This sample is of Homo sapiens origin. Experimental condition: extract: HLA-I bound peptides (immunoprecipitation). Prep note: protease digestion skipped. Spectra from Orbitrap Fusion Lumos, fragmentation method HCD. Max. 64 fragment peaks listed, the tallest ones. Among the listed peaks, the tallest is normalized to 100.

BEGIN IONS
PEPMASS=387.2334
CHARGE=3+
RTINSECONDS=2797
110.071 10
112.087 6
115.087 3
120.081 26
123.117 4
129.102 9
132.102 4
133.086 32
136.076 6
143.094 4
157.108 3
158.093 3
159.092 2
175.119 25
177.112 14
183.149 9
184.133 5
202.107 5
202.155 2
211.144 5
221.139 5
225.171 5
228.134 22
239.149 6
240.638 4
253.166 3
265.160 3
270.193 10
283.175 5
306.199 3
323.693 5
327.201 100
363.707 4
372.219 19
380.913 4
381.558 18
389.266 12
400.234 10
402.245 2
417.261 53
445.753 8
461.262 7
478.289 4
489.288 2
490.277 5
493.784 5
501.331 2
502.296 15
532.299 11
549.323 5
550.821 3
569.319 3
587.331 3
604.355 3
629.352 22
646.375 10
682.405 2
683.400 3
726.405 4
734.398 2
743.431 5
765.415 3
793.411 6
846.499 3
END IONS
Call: RLFPPAFRR (almost certain)
Elemental formula: C55H86N18O10; Monoisotopic mass: 1158.6774 Da; Matched intensity: 49%; Bond coverage: 7 of 8; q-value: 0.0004; Protein match: Membralin (TMEM259, Q4ZIN3); Precursor neutral mass: 1158.678 Da; Residues the ladder does not order: F7-R8
Labelled peaks: 112.09 is R-17 immonium, 120.08 is F immonium, 157.11 is y1-18, 158.09 is y1-17, 175.12 is y1, 253.17 is b2-17, 270.19 is b2, 323.69 is y5^2+, 363.71 is y6-17^2+, 372.22 is y6^2+, 381.56 is precursor-17^3+, 389.27 is a3, 400.23 is b3-17, 417.26 is b3, 445.75 is y7^2+, 461.26 is y3-17, 478.29 is y3, 493.78 is y8-17^2+, 502.30 is y8^2+, 532.30 is y4-17, 549.32 is y4, 569.32 is int. PPAFR, 629.35 is y5-17, 646.38 is y5, 682.41 is b6, 726.41 is y6-17, 743.43 is y6